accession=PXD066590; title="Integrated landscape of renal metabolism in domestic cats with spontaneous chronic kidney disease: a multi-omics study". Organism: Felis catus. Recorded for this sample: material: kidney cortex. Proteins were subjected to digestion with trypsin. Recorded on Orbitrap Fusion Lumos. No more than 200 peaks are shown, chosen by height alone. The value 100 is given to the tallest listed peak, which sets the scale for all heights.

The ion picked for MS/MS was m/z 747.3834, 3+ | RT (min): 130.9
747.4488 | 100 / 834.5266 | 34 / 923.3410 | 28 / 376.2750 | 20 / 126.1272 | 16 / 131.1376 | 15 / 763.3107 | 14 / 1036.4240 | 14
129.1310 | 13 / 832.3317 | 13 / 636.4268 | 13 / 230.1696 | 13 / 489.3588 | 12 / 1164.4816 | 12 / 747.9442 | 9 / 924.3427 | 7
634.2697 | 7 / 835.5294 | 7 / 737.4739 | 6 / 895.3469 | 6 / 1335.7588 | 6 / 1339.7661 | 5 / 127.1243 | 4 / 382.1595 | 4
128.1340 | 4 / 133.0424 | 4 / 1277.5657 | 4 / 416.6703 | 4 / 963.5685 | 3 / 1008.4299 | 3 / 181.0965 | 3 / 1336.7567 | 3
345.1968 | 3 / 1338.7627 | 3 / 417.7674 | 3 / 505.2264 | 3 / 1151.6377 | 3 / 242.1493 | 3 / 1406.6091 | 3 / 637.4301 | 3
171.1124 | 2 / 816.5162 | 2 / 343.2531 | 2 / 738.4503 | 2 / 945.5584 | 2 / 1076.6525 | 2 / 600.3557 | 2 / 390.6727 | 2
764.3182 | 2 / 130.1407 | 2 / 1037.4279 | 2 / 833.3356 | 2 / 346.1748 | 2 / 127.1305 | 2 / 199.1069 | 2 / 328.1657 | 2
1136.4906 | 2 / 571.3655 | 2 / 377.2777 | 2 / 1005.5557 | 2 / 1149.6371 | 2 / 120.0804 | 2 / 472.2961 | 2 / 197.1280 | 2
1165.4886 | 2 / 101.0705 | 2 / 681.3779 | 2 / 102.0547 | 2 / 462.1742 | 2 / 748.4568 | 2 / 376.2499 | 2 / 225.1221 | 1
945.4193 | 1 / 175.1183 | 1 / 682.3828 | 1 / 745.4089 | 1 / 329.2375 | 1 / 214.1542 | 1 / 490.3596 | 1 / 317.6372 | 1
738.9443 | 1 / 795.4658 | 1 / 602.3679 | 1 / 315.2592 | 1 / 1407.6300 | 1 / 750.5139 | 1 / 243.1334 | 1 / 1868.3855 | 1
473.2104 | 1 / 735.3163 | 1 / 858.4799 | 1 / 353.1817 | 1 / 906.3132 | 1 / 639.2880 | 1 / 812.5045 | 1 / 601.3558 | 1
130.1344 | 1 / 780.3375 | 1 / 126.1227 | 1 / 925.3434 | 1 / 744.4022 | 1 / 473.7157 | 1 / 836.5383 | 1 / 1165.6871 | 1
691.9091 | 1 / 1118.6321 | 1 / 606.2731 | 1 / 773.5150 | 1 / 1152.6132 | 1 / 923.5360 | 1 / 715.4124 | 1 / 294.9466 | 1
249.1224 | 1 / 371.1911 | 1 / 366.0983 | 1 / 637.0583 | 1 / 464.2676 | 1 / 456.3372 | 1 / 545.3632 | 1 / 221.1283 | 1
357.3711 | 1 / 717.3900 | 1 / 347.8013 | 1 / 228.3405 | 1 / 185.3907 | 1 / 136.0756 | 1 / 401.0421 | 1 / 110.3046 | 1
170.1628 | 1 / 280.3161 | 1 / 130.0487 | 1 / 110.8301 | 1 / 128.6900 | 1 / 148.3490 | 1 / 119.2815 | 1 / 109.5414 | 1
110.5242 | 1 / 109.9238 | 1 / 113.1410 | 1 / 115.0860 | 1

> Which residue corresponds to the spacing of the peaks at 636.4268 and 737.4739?
Taking the difference yields 101.0471, in agreement with threonine (T), residue mass 101.0477.

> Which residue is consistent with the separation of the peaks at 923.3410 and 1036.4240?
It works out to 113.0830, which fits leucine or isoleucine (L/I) (residue mass 113.0841).

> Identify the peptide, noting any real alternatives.
[TMT6plex]-DC[Carbamidomethyl]EEC[Carbamidomethyl]IQLEPTFIK[TMT6plex] [0.99]

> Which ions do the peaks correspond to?
y5 (834.5266); b5 (923.3410); y1 (376.2750); reporter (126.1272); reporter (131.1376); b4 (763.3107); b6 (1036.4240); reporter (129.1310); y3 (636.4268); tag ion (230.1696); y2 (489.3588); b7 (1164.4816); b5 M+1 (924.3427); b3 (634.2697); y5 M+1 (835.5294); y4 (737.4739); a5 (895.3469); reporter (127.1243); reporter (128.1340); imm. C(cam) (133.0424); b8 (1277.5657); y6 (963.5685); a6 (1008.4299); int PT-H2O (181.0965); b1 (345.1968); y5++ (417.7674); b2 (505.2264); int IQ (242.1493); b9 (1406.6091); y3 M+1 (637.4301); int PT-CO (171.1124); y5-H2O (816.5162); y6-H2O (945.5584); y7 (1076.6525); b4 M+1 (764.3182); reporter (130.1407); b6 M+1 (1037.4279); int PTF (346.1748); reporter (127.1305); int PT (199.1069); int PTF-H2O (328.1657); a7 (1136.4906); y1 M+1 (377.2777); imm. F (120.0804); b7 M+1 (1165.4886); imm. Q (101.0705); imm. E (102.0547); int LE-H2O (225.1221); int IQ-CO (214.1542); y2 M+1 (490.3596); int LE (243.1334); a4 (735.3163); int QLE-H2O (353.1817); reporter (130.1344); reporter (126.1227); b5 M+2 (925.3434); y5 M+2 (836.5383); a3 (606.2731); int TF (249.1224); int QLE (371.1911); int TF-CO (221.1283)

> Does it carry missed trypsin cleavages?
No missed sites.

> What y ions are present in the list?
y1, y2, y3, y4, y5, y6 and y7.